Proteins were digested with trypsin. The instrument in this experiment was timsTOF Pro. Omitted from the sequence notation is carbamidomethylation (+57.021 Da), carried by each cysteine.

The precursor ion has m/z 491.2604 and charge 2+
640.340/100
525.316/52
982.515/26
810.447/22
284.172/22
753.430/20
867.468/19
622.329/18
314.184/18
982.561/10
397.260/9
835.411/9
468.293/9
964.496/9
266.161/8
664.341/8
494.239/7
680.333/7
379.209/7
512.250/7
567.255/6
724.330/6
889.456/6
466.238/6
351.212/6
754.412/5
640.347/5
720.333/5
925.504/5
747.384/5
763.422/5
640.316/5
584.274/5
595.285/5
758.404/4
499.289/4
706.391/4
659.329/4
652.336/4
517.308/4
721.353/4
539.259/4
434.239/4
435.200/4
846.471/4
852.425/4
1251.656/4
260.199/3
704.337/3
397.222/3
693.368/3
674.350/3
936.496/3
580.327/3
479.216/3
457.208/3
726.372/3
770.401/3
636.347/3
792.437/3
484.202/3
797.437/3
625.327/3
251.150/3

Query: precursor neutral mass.
Neutral mass = 2 × (m/z − 1.00728) = 980.506 Da.

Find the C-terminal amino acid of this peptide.
The residue is lysine (K).

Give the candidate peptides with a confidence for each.
* GGGGLDGAIHK - very high

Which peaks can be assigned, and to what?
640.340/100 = y6
525.316/52 = y5
982.515/26 = n/a
810.447/22 = y8
284.172/22 = y2
753.430/20 = y7
867.468/19 = y9
622.329/18 = y6-H2O
314.184/18 = n/a
982.561/10 = n/a
397.260/9 = y3
835.411/9 = b10
468.293/9 = y4
964.496/9 = n/a
266.161/8 = y2-H2O
664.341/8 = n/a
494.239/7 = n/a
680.333/7 = b9-H2O
379.209/7 = internal GAIH
512.250/7 = n/a
567.255/6 = b8-H2O
724.330/6 = n/a
889.456/6 = n/a
466.238/6 = n/a
351.212/6 = n/a
754.412/5 = n/a
640.347/5 = n/a
720.333/5 = n/a
925.504/5 = n/a
747.384/5 = n/a
763.422/5 = n/a
640.316/5 = n/a
584.274/5 = n/a
595.285/5 = n/a
758.404/4 = n/a
499.289/4 = n/a
706.391/4 = n/a
659.329/4 = n/a
652.336/4 = n/a
517.308/4 = n/a
721.353/4 = n/a
539.259/4 = n/a
434.239/4 = y9 2+
435.200/4 = n/a
846.471/4 = n/a
852.425/4 = n/a
1251.656/4 = n/a
260.199/3 = n/a
704.337/3 = n/a
397.222/3 = n/a
693.368/3 = n/a
674.350/3 = n/a
936.496/3 = n/a
580.327/3 = n/a
479.216/3 = n/a
457.208/3 = b6
726.372/3 = n/a
770.401/3 = n/a
636.347/3 = n/a
792.437/3 = y8-H2O
484.202/3 = n/a
797.437/3 = n/a
625.327/3 = n/a
251.150/3 = internal IH

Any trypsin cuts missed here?
No site was missed.

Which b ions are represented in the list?
b6 and b10.

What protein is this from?
Macro domain-containing protein (EDS130_LOCUS2663, A0A813PPJ8, Adineta ricciae), residues 42 to 52 (not unique: other genes encoding it, 8).

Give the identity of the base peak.
Peak at m/z 640.340, assigned y6: the last 6 residues (DGAIHK), charge 1+.